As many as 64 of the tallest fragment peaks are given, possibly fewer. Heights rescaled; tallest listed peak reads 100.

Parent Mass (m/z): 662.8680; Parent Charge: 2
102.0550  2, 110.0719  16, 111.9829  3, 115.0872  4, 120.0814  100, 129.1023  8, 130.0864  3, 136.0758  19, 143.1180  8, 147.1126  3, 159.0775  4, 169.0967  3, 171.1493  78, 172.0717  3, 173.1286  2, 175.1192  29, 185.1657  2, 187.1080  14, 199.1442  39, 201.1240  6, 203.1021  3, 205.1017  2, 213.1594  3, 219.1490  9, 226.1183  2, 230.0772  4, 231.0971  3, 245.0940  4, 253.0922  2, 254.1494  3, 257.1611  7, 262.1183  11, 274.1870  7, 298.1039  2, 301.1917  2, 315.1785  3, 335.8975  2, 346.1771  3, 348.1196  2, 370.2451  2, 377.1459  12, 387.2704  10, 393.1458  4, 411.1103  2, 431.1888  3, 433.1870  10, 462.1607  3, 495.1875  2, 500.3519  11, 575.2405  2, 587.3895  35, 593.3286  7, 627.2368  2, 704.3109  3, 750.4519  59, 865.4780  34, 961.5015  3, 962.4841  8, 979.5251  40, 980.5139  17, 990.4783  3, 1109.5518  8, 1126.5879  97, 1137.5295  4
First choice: VVFNDYSIIVR
Conf.: 99%
Other contenders: -
Modifications: none | Cleavages seen: 9 of 10 | Source protein: DNA-directed RNA polymerase subunit beta' (rpoC, S5ZS96) | Order not shown by the fragments: none
Explained peaks: 175.1192 y_1 | 274.1870 y_2 | 387.2704 y_3 | 500.3519 y_4 | 587.3895 y_5 | 750.4519 y_6 | 865.4780 y_7 | 979.5251 y_8 | 1126.5879 y_9 | 199.1442 b_2 | 257.1611 y_2-NH3 | 370.2451 y_3-NH3 | 961.5015 y_8-H2O | 962.4841 y_8-NH3 | 1109.5518 y_9-NH3 | 171.1493 a_2 | 173.1286 SI-CO internal | 185.1657 IV-CO internal | 201.1240 SI internal | 213.1594 IV internal | 230.0772 ND internal | 262.1183 FN internal | 377.1459 FND internal | 120.0814 F immonium | 136.0758 Y immonium

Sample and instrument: Sample details: organism: Treponema pedis; material: cell pellet. Cleavage enzyme: trypsin. The instrument used was Q Exactive.